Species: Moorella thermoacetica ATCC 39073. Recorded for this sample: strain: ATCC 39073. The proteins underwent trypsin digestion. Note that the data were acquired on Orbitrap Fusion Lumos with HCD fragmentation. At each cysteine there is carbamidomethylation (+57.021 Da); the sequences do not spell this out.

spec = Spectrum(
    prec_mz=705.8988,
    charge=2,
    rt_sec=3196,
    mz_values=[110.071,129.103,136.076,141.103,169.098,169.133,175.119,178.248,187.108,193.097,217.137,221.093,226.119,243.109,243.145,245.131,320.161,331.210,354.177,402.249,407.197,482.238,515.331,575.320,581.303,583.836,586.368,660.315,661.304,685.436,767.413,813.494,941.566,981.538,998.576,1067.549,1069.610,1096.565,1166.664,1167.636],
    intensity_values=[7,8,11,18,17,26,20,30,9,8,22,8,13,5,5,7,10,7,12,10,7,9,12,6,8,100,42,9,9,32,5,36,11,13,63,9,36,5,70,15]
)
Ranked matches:
* LMPAGQQVALAGVR | 99%
Modified residues: none | Theoretical neutral mass: 1409.7813 Da | Mass error: +1.2 ppm
Fragment annotation: 583.836 (y12++), 1166.664 (y12), 998.576 (y10), 586.368 (y6), 813.494 (y8), 1069.610 (y11), 685.436 (y7), 217.137 (a2), 175.119 (y1), 141.103 (int PA-CO), 169.098 (int PA), 981.538 (y10-NH3), 226.119 (int PAG), 515.331 (y5), 354.177 (int PAGQ), 402.249 (y4), 482.238 (int PAGQQ), 581.303 (int PAGQQV), 331.210 (y3), 245.131 (b2), 575.320 (y12-NH3++)